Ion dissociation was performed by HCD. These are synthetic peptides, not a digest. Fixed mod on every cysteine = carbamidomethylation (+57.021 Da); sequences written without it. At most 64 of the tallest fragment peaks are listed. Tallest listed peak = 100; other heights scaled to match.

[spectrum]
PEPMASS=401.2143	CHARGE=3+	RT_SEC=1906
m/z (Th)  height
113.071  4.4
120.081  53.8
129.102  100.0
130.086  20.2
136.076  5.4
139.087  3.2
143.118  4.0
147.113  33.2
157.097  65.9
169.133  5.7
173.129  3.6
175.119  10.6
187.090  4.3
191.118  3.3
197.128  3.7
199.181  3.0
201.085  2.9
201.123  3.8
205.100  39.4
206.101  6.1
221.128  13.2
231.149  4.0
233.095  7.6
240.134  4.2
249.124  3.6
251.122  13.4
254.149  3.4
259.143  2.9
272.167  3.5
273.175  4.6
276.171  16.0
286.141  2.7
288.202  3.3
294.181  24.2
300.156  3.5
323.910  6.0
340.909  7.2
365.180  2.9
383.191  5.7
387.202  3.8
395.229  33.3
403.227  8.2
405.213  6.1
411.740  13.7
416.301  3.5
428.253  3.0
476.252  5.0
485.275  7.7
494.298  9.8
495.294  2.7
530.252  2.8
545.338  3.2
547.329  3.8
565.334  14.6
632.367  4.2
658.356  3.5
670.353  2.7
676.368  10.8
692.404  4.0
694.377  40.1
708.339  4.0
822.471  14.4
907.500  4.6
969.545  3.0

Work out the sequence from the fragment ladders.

The neutral mass of the precursor (m/z 401.2143, 3+) is 1200.621 Da.

Series: y; read from: C-terminus; start: water plus a proton (19.018):
y1 147.113: +128.095 = K
y2 294.181: +147.068 = F
y3 395.229: +101.048 = T
y4 494.298: +99.069 = V
y5 565.334: +71.036 = A
y6 694.377: +129.043 = E
y7 822.471: +128.094 = K
y8 969.545: +147.074 = F
Difference between MH+ and the last y ion: 232.08 = a gap (could be M + T, in either order)

The b series is read from the N-terminus and starts from a proton (1.007):
b2 233.095: +232.088 = a gap (could be M + T, in either order)
b 708.339: +475.244 = a gap, left open

Together the steps give <gap 232.088>FKEAVTFK, with each open stretch written as its mass.

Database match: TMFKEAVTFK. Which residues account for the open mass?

232.088 Da is TM, whose residues add up to 232.088.
Total: 1200.621 Da calculated, 1200.621 Da from the precursor.

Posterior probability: 0.99
Peak identities:
* 147.113 = y1 +K
* 294.181 = y2 +F
* 395.229 = y3 +T
* 494.298 = y4 +V
* 565.334 = y5 +A
* 694.377 = y6 +E
* 822.471 = y7 +K
* 411.740 = y7++
* 969.545 = y8 +F
* 485.275 = y8++
* 233.095 = b2 +TM
* 708.339 = b6
* 129.102 = y1-H2O
* 130.086 = y1-NH3
* 276.171 = y2-H2O
* 547.329 = y5-H2O
* 676.368 = y6-H2O
* 403.227 = y7-NH3++
* 205.100 = a2
* 173.129 = int VT-CO
* 201.085 = int EA
* 201.123 = int VT
* 221.128 = int TF-CO
* 249.124 = int TF
* 300.156 = int EAV
* 387.202 = int FKE-H2O
* 405.213 = int FKE
* 428.253 = int KEAV
* 476.252 = int FKEA
* 120.081 = immonium F
* 206.101 = a2 M+1